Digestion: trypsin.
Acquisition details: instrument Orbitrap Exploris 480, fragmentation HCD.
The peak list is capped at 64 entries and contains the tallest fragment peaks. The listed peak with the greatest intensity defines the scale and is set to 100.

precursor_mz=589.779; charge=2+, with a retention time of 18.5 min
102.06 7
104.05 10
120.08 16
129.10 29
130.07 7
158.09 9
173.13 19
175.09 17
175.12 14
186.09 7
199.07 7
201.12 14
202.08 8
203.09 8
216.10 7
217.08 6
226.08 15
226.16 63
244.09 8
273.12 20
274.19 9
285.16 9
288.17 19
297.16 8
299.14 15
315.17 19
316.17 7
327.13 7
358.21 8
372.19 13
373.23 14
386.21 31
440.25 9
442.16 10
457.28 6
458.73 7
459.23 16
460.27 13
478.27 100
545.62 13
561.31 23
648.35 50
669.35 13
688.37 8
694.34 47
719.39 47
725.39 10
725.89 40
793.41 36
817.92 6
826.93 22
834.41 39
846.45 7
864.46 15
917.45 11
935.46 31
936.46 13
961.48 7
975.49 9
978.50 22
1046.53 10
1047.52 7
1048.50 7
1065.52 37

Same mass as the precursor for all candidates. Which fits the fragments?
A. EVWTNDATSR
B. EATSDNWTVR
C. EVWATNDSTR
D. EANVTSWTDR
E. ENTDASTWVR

Answer: E
b and y ions with a match: 1 for A, 3 for B, 1 for C, 1 for D and 9 for E.

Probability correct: 99%
Marked peaks:
m/z 102.06: a1
m/z 158.09: y1-NH3
m/z 175.12: y1
m/z 216.10: a2
m/z 226.08: b2-H2O
m/z 244.09: b2
m/z 274.19: y2
m/z 316.17: y5-NH3++
m/z 327.13: b3-H2O
m/z 442.16: b4-H2O
m/z 459.23: y8-H2O++
m/z 460.27: y3
m/z 561.31: y4
m/z 648.35: y5
m/z 719.39: y6
m/z 834.41: y7
m/z 917.45: y8-H2O
m/z 935.46: y8